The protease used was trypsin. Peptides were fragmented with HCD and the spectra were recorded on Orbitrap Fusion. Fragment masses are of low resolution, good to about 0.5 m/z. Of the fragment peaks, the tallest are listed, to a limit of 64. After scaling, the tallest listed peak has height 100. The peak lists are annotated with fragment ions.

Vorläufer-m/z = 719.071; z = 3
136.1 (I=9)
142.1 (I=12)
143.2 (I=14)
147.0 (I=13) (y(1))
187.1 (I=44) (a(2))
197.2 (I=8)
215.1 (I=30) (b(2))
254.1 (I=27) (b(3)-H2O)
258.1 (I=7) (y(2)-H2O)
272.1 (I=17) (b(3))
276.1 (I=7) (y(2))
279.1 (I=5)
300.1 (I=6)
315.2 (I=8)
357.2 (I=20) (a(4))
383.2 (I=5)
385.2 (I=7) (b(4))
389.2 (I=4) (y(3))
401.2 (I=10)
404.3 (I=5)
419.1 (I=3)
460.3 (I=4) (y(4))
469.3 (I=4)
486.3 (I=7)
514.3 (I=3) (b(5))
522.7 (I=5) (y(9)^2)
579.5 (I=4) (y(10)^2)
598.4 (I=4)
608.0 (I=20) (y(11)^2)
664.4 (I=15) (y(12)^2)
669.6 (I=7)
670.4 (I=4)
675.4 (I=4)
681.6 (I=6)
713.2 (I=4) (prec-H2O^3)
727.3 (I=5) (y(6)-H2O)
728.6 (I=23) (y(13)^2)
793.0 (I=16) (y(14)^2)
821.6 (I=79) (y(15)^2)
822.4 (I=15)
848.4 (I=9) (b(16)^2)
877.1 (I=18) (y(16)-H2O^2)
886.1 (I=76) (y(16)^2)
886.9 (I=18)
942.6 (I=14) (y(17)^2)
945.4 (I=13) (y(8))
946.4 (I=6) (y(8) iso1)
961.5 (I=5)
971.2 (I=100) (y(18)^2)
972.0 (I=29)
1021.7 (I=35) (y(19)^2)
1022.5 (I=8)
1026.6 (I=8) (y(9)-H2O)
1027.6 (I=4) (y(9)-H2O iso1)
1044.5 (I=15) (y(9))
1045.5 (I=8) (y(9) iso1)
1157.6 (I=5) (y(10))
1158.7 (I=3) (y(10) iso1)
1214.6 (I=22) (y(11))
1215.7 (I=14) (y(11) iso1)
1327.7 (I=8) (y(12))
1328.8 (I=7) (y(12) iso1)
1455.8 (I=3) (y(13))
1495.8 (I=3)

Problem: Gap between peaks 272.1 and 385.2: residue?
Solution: Delta = 113.1; match: leucine or isoleucine (L/I) (residue mass 113.1).

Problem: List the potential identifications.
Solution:
1) LTGLEGEQLGIVSLREALEK: almost certain

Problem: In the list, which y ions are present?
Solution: y1, y2, y3, y4, y8, y9, y10, y11, y12, y13, y14, y15, y16, y17, y18 and y19.